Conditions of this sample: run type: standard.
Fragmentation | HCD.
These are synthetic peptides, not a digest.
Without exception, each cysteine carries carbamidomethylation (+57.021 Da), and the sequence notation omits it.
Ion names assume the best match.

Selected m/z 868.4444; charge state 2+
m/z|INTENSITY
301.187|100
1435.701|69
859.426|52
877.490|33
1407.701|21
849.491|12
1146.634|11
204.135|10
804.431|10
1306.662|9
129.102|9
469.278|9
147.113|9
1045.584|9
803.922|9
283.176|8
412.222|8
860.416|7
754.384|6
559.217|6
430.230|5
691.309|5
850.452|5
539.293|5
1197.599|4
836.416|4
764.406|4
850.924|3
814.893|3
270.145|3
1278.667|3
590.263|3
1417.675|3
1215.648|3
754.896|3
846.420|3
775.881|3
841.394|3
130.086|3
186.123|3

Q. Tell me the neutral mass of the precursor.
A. Mass (neutral) 1734.874 Da, computed as (m/z − 1.00728) × 2.

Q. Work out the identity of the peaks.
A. 147.113 y1+ +K | 204.135 y2+ +G | 301.187 y3+ +P | 430.230 y4+ +E | 590.263 y5+ +C | 691.309 y6+ +T | 1197.599 y11+ | 754.384 y14++ +GPR | 803.922 y15++ +V | 539.293 b5+ | 764.406 b7+ +PQ | 877.490 b8+ +I | 1045.584 b10+ +PA | 1146.634 b11+ +T | 1306.662 b12+ +C | 1435.701 b13+ +E | 129.102 y1-H2O+ | 130.086 y1-NH3+ | 186.123 y2-H2O+ | 283.176 y3-H2O+ | 412.222 y4-H2O+ | 841.394 y8-H2O+ | 1417.675 b13-H2O+ | 849.491 a8+ | 1278.667 a12+ | 1407.701 a13+ | 270.145 internal-PAT | 559.217 internal-PATCE

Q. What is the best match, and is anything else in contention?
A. {"EVGPRPQIPATCEPGK": "confident, 99%"}